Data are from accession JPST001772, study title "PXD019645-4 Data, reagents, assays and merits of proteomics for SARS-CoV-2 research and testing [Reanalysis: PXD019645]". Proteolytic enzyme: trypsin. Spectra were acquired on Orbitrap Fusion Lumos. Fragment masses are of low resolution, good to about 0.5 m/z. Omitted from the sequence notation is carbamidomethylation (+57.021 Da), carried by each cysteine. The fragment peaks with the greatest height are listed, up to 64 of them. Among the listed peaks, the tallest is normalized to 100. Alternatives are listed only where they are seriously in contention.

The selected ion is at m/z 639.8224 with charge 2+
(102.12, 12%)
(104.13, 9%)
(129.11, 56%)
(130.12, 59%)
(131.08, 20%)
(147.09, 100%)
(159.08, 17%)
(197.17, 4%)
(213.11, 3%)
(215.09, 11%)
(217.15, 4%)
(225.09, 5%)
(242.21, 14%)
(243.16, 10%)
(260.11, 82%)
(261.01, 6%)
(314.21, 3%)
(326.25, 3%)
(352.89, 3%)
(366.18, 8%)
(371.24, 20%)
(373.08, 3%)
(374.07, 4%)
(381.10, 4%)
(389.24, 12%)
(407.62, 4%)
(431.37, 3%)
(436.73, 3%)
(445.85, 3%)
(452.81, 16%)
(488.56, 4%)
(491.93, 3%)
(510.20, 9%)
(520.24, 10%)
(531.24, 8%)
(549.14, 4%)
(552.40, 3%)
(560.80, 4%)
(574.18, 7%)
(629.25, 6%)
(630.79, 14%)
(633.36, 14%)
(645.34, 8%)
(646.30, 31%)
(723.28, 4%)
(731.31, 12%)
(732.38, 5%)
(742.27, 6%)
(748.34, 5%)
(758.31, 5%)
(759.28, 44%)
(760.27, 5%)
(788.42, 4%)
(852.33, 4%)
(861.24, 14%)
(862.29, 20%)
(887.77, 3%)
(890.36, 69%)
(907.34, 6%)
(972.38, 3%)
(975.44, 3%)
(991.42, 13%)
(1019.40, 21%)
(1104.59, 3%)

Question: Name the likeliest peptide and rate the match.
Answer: SATDRDLMELK
ID confidence: confident
Close rivals: none found

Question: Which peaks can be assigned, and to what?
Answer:
- imm. M, 104.13
- y1-H2O, 129.11
- y1, 147.09
- b2, 159.08
- y2-H2O or b3-H2O, 242.21
- b3 or y2, 260.11
- y3-H2O, 371.24
- y3, 389.24
- y7(2+), 452.81
- y8(2+) or b9(2+), 510.20
- y4, 520.24
- b5, 531.24
- y9(2+), 560.80
- b6-NH3, 629.25
- precursor-H2O(2+), 630.79
- y5, 633.36
- b6, 646.30
- y6-NH3 or a7, 731.31
- b7-NH3, 742.27
- y6, 748.34
- b7, 759.28
- b7 13C, 760.27
- b8, 890.36
- a9, 991.42
- b9 or y8, 1019.40
- a10, 1104.59

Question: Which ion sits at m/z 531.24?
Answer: The signal at m/z 531.24 is annotated b5: the first 5 residues (SATDR), charge 1+.

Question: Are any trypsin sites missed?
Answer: Cleavage did not occur after R5; the total is 1.

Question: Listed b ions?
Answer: b2, b5, b6, b7 and b8.

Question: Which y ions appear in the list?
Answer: y1, y3, y4, y5, y6, y7 and y9.